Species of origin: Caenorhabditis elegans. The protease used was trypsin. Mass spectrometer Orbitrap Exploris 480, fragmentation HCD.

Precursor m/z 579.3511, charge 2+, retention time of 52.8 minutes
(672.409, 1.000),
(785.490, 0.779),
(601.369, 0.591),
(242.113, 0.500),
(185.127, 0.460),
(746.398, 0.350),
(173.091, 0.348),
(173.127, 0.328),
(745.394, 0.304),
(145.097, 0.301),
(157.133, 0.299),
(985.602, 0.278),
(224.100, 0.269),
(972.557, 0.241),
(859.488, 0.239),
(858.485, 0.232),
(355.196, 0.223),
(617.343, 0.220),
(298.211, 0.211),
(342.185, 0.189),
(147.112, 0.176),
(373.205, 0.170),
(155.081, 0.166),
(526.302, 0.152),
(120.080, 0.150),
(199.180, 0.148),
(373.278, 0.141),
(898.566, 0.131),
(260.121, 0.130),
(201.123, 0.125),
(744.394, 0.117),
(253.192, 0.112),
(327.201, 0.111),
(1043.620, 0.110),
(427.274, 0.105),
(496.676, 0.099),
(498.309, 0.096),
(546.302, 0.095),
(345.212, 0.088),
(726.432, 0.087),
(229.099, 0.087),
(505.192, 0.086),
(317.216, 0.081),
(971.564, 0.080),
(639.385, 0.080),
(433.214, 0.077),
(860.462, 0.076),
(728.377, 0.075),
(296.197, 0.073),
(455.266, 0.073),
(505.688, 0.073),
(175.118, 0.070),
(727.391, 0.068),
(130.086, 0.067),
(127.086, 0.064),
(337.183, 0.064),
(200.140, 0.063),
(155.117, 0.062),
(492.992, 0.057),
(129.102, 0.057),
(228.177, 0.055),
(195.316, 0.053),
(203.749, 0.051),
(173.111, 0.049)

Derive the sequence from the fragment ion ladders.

Precursor record: m/z 579.3511 | charge 2+ | neutral mass 1156.688 Da.

y ladder as read from the C-terminus, with water plus a proton (19.018) as the base:
y1 147.112: +128.094 = K
y3 373.278: +226.166 = perhaps L/I + L/I
y5 601.369: +228.091 = a gap that could be M + P, or N + N
y6 672.409: +71.040 = A
y7 785.490: +113.081 = L/I
y8 898.566: +113.076 = L/I
y9 985.602: +87.036 = S
Taking the last y ion from MH+ leaves 172.09 = a gap that could be A + T

b fragments, read from the N-terminus, starting with one proton (1.007):
b2 173.091: +172.084 = a gap that could be A + T
b3 260.121: +87.030 = S
b4 373.205: +113.084 = L/I

The steps fix (172.084 Da)SLLA(228.091 Da)(226.166 Da)K, where a mass stands for residues that they leave open. L stands for leucine or isoleucine, which have the same mass.

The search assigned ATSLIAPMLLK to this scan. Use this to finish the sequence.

- AT: calculated 172.085, observed 172.084
- PM: calculated 228.093, observed 228.091
- LL: calculated 226.168, observed 226.166
Calculated mass 1156.689 Da; observed 1156.688 Da.

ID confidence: firm, 99%
Peak assignments:
147.11	y1
373.28	y3
601.37	y5
672.41	y6
785.49	y7
898.57	y8
985.60	y9
173.09	b2
260.12	b3
373.21	b4
129.10	y1-H2O
130.09	y1-NH3
155.08	b2-H2O
242.11	b3-H2O
355.20	b4-H2O
145.10	a2
345.21	a4
157.13	int IA-CO
173.13	int SL-CO
185.13	int IA
201.12	int SL
229.10	int PM
298.21	int LIA
455.27	int PMLL